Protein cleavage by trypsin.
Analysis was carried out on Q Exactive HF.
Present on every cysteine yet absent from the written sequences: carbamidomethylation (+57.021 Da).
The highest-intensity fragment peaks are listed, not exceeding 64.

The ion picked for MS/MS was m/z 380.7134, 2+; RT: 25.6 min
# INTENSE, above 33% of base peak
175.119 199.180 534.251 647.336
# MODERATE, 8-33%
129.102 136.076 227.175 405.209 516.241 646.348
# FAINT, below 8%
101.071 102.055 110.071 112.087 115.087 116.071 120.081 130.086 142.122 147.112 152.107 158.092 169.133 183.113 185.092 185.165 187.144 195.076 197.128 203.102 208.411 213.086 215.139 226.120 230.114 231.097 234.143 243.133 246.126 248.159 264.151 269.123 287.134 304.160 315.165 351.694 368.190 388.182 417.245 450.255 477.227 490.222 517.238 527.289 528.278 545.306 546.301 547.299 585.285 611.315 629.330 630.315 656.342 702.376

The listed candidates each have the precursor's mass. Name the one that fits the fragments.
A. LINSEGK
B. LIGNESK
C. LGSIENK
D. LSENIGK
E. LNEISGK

B, i.e. LIGNESK.

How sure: secure
Peak assignments: imm E = 102.06, y1-18 = 129.10, y1-17 = 130.09, y1 = 147.11, a2 = 199.18, b2 = 227.18, y4-18^2+ = 230.11, y2 = 234.14, y6-18^2+ = 315.17, y4 = 477.23, y5-18 = 516.24, b5 = 527.29, y5 = 534.25, y6-18 = 629.33, y6-17 = 630.32, y6 = 647.34